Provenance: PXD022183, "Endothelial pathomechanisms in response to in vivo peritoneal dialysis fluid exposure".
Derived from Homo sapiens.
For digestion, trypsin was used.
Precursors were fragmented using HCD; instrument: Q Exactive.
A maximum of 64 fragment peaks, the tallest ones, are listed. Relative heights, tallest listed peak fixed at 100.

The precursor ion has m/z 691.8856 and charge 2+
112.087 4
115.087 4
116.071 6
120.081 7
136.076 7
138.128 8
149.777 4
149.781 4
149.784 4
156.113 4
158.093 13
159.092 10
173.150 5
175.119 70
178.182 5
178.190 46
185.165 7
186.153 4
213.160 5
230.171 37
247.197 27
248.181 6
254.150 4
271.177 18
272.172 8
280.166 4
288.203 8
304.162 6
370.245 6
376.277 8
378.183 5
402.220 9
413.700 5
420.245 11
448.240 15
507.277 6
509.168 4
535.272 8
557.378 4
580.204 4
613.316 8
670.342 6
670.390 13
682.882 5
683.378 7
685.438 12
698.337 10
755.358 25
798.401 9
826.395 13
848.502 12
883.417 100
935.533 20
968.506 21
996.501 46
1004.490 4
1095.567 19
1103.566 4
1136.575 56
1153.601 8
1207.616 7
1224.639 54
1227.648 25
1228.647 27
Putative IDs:
* [TMT6plex]-W[Dioxidation]SYGAGIVLR	90%
Molecular formula: C61[13C]4H100N15[15N]O17 | Monoisotopic mass: 1381.7557 Da | Precursor error: +0.7 ppm | Matched intensity: 57% | Bond coverage: 9 of 9 | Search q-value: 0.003 | Taxon: Homo sapiens | Order not fixed by the main ion series: none
Matched peaks:
| m/z | ion |
|---|---|
| 883.42 | b6 |
| 175.12 | y1 |
| 996.50 | b7 |
| 230.17 | cleaved tag |
| 755.36 | b4 |
| 968.51 | a7 |
| 935.53 | y9 |
| 1095.57 | b8 |
| 271.18 | y2-17 |
| 448.24 | b1 |
| 826.40 | b5 |
| 158.09 | y1-17 |
| 848.50 | y8 |
| 685.44 | y7 |
| 420.25 | a1 |
| 159.09 | imm(W) |
| 698.34 | b3 |
| 798.40 | a5 |
| 535.27 | b2 |
| 288.20 | y2 |
| 683.38 | precursor-17^2+ |
| 185.17 | internal-IV-28 |
| 136.08 | imm(Y) |
| 370.25 | y3-17 |
| 507.28 | a2 |
| 670.34 | a3 |
| 213.16 | internal-IV |
| 682.88 | precursor-18^2+ |
| 112.09 | imm(R-17) |
| 557.38 | y5 |